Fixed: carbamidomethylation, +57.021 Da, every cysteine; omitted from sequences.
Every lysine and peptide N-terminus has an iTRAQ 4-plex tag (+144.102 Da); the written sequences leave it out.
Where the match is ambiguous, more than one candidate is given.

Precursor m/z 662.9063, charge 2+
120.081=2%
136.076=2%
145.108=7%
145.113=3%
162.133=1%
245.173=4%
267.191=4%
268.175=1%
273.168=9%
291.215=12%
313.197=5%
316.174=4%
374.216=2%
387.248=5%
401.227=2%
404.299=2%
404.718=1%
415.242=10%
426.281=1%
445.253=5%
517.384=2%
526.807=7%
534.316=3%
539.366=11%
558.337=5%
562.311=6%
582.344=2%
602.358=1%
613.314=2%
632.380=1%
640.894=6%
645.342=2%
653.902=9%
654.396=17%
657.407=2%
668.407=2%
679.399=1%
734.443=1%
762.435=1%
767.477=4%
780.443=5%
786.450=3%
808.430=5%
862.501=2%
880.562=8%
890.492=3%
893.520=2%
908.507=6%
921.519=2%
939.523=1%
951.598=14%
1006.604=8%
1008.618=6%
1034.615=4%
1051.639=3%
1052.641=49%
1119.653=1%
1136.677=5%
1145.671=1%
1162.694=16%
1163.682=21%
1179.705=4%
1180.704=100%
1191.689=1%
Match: QTFITSVIK (uncertain, 40%)
Observed mass: 1323.798 Da
Identified fragments: y1 (291.215) | y2 (404.299) | y7 (951.598) | y8 (1052.641) | b1 (273.168) | b2 (374.216) | b7 (921.519) | a1 (245.173) | a7 (893.520) | precursor-18^2 (653.902) | precursor-17^2 (654.396) | immonium F (120.081) | whole tag (145.108)

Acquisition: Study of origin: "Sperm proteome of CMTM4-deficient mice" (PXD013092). The sample derives from Mus musculus. Experimental condition: material: sperm; itraq mix: Cmtm4 knockout and wild type. Digest: trypsin. Measured on Q Exactive.